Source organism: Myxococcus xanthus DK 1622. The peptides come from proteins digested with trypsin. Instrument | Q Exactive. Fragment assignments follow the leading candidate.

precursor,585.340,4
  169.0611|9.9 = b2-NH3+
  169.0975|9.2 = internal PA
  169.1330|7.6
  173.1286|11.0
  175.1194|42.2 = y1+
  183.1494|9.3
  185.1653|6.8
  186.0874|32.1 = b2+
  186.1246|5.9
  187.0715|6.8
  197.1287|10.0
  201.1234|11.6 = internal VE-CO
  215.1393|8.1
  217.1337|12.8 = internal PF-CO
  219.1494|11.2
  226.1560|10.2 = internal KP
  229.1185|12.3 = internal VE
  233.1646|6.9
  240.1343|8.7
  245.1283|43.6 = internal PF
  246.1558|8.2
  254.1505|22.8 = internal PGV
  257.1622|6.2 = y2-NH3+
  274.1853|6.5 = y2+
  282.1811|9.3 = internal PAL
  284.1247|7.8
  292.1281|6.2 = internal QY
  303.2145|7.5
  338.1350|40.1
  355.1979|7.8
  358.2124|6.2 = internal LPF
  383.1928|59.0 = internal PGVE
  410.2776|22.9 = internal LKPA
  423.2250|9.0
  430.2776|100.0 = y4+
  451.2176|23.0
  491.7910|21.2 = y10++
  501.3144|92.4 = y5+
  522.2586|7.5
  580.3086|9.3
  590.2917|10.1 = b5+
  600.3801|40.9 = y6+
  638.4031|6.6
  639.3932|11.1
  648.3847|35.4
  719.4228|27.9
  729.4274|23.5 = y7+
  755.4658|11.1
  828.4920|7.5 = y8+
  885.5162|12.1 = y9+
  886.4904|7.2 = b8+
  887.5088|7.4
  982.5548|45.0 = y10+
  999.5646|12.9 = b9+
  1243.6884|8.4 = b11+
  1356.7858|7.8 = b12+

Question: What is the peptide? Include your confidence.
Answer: GQYQLKPALPFIPGVEVAGVVR (0.99)